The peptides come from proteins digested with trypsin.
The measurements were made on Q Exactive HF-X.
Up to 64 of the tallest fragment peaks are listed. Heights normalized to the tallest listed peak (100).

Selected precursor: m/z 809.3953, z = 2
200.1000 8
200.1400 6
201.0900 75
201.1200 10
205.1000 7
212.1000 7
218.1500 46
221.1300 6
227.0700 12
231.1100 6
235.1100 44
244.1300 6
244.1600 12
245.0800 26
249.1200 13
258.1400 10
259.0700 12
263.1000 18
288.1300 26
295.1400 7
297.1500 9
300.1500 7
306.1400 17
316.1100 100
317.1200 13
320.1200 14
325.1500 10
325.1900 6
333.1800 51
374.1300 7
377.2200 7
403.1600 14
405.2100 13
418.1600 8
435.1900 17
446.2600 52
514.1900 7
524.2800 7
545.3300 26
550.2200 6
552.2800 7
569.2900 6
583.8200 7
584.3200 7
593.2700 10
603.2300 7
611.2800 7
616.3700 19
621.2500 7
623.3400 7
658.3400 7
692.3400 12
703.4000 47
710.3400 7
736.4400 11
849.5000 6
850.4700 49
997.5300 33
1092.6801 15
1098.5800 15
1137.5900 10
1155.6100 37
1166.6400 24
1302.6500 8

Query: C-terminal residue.
Lysine, K.

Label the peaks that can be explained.
b3: 316.1100
b2: 201.0900
y4: 446.2600
y3: 333.1800
y8: 850.4700
y7: 703.4000
y2: 218.1500
int(FS): 235.1100
y11: 1155.6100
y9: 997.5300
y5: 545.3300
y6: 616.3700
y10: 1098.5800
y11-H2O: 1137.5900
y2-NH3: 201.1200
y12: 1302.6500
b6-H2O: 603.2300
b6: 621.2500
y2-H2O: 200.1400
y11-H2O^2: 569.2900

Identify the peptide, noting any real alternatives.
AEDFGTFFSAVIDAK (confidence 0.99)

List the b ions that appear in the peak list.
b2, b3 and b6.